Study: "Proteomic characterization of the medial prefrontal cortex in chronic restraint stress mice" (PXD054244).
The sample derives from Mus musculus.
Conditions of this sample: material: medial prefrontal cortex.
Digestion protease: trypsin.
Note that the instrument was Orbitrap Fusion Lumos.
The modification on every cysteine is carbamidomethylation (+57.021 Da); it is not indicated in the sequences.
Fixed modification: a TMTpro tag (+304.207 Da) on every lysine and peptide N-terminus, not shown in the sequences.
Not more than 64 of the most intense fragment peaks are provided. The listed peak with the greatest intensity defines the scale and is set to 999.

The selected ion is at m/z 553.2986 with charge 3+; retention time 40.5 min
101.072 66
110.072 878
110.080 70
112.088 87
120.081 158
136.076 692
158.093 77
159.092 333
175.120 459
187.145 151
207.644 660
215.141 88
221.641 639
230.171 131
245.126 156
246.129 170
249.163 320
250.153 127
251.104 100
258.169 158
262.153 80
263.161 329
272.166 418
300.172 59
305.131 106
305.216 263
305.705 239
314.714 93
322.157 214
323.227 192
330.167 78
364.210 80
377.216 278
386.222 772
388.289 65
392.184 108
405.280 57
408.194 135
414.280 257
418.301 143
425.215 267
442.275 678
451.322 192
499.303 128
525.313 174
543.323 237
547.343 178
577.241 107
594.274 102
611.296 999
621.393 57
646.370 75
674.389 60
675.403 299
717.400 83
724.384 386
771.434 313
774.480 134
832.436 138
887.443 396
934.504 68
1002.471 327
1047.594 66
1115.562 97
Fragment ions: y1 at 175.120, y2 at 262.153, y3 at 425.215, y4 at 611.296, y5 at 724.384, y6 at 887.443, y7 at 1002.471, y8 at 1115.562, b1 at 442.275, b1 2+ at 221.641, b2 at 543.323, b2 2+ at 272.166, b4 at 771.434, b4 2+ at 386.222, b5 at 934.504, b6 at 1047.594, y1-NH3 at 158.093, y2-NH3 at 245.126, y3-NH3 at 408.194, y4-NH3 at 594.274, b2-H2O at 525.313, b2-H2O 2+ at 263.161, b4-H2O 2+ at 377.216, a1 at 414.280, int. TL-CO at 187.145, int. TL at 215.141, int. YS at 251.104, int. IW at 300.172, int. TLD at 330.167, int. LDY at 392.184, imm(H) at 110.072, imm(R-NH3) at 112.088, imm(Y) at 136.076, imm(W) at 159.092, intact tag at 305.216
Interpretation: HTLDYIWYSR
Confidence: near certain, 99%
Competing matches: n/a
Molecular formula: C72[13C]7H113N17[15N]2O20 | Calculated mass: 1656.8585 Da | Share of listed intensity explained: 70% | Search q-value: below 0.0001 | Protein: Nocturnin (Noct, O35710) | Location: 372-381 | Residues whose order the peaks leave open: none